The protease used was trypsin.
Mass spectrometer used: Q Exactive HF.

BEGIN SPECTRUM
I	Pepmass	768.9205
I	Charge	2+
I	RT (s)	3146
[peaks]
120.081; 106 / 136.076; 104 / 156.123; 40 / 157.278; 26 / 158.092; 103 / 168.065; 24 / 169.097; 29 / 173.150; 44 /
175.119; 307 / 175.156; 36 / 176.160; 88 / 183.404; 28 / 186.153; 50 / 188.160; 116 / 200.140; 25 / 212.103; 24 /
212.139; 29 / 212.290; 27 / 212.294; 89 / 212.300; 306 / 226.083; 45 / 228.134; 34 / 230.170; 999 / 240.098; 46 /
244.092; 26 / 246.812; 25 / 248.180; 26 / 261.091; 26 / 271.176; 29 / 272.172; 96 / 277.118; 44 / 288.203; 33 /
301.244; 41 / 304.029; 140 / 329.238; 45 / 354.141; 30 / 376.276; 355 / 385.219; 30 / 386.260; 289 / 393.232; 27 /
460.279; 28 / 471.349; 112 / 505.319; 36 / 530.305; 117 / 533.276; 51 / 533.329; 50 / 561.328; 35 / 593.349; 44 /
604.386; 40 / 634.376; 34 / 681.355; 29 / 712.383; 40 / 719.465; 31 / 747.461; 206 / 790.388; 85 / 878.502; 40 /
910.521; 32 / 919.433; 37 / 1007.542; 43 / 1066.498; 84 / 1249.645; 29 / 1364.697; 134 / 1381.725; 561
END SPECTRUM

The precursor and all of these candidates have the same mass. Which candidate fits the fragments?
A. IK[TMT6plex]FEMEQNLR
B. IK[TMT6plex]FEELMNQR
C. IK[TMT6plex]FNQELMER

Answer: A, IK[TMT6plex]FEMEQNLR. Compare the matched b and y ions: 12 for A, 7 for B and 5 for C.

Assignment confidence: 99%
Ion assignments: y1 175.119, y2 288.203, y4 530.305, y6 790.388, y7 919.433, y8 1066.498, y9^2+ 712.383, b2 471.349, b4 747.461, b5 878.502, b6 1007.542, b8 1249.645, y1-NH3 158.092, y2-NH3 271.176, y3-NH3 385.219, a4 719.465, K[TMT6plex]FE internal 634.376, imm F 120.081, cleaved tag 230.170